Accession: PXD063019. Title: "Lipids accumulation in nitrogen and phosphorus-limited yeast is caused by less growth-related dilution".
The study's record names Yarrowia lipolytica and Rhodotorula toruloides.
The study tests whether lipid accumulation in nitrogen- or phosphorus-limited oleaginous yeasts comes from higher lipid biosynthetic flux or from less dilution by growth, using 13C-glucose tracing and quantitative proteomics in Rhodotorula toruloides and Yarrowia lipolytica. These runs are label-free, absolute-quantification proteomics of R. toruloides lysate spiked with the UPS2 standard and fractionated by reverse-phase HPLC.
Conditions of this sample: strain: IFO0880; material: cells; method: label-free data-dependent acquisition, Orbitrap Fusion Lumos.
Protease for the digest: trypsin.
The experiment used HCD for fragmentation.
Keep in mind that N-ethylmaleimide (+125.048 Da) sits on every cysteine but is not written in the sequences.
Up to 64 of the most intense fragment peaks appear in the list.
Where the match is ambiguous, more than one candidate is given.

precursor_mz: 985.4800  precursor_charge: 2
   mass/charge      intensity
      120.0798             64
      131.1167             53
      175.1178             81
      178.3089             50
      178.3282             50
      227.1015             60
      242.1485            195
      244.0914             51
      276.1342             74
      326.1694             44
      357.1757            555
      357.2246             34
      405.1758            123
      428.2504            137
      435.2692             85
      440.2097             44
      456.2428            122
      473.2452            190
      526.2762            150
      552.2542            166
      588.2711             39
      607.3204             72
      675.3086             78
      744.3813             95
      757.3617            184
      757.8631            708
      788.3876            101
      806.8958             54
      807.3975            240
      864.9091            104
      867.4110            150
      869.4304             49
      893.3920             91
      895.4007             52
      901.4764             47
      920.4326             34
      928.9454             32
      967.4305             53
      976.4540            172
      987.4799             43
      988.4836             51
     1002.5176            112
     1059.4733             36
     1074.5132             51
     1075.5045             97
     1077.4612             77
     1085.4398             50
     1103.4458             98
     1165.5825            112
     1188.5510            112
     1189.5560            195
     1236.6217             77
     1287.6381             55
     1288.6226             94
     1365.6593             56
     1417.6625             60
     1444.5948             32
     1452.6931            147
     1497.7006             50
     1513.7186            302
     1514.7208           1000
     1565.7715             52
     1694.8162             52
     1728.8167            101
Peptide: FQEISEAYTILSDPNSR
Certainty: near certain
Elemental formula: C86H132N22O31; Mass error: +1.3 ppm; Bonds covered: 13 of 16; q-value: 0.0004; Precursor neutral mass: 1968.945 Da
Annotated peaks: y4 473.2452, y13 1452.6931, b3 405.1758, y9 1002.5176, y10 1165.5825, y7 788.3876, y1 175.1178, y6 675.3086, y11 1236.6217, b2 276.1342, imm F 120.0798, y12 1365.6593, y14 1565.7715, y15 1694.8162, b13 1497.7006, y8 901.4764, y5 588.2711